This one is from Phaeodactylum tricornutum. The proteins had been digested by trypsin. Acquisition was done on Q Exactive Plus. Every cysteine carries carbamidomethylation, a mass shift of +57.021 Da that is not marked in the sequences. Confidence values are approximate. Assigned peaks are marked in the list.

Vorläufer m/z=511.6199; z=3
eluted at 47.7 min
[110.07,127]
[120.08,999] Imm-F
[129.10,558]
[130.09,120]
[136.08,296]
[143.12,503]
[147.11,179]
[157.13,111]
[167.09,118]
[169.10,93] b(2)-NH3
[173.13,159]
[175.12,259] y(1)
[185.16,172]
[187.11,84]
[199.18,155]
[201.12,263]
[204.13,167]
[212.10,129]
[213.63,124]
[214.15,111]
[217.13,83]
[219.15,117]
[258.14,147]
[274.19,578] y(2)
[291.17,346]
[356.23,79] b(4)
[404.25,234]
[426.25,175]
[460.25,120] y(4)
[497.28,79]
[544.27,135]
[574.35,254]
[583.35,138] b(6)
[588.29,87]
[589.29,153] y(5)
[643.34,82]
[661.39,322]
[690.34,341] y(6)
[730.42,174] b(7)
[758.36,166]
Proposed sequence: KGVAINFLTEADVR (confidence 99%)
Calculated mass: 1531.8358 Da
Error: +1.3 ppm
Explained intensity: 34%
Backbone bonds with an ion: 8 of 13
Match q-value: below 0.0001
Observed mass: 1531.838 Da